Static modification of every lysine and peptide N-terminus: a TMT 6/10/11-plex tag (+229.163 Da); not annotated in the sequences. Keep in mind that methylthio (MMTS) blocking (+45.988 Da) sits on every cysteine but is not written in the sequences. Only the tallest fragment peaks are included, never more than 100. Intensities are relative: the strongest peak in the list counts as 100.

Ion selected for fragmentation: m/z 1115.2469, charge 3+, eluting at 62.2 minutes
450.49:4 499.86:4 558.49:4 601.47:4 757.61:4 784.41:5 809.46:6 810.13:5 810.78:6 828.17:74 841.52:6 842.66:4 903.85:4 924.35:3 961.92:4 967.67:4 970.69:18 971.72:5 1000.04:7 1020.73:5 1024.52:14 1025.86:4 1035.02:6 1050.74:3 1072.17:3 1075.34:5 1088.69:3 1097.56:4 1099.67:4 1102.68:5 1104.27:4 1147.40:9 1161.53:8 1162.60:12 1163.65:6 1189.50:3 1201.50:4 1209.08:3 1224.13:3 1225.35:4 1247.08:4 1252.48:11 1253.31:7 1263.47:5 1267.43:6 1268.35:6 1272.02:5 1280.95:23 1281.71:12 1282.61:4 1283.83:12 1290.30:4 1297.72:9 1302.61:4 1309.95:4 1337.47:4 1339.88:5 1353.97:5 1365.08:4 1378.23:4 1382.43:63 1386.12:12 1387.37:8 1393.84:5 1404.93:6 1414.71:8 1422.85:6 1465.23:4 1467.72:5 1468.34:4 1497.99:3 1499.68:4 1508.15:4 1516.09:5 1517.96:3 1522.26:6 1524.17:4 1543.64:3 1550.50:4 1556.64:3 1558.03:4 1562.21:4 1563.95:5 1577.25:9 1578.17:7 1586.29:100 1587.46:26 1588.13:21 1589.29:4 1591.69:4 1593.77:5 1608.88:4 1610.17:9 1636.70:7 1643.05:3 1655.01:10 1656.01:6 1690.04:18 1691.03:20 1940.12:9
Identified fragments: 967.67 (y11); 1297.72 (y15); 1655.01 (y16); 828.17 (y16^2+); 1940.12 (y19); 970.69 (y19^2+); 1147.40 (y24^2+); 1252.48 (y26^2+); 1280.95 (y27^2+); 1337.47 (y28^2+); 841.52 (b7); 1404.93 (b14); 1517.96 (b15); 1690.04 (b17); 1309.95 (b25^2+); 1024.52 (y12 or b18^2+); 1656.01 (y16 isotope); 1691.03 (b17 isotope)
Sequences that fit:
#1 GLTGP(+15.99)IGPP(+15.99)GPAGAP(+15.99)GDKGESGPSGPAGPTGAR, probability 35%
Observed mass: 3342.719 Da

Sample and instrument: The material is from Homo sapiens. The peptides result from digestion with trypsin. Spectra were recorded on Orbitrap Fusion Lumos using CID fragmentation. MS2 resolution: low (0.5 m/z tolerance).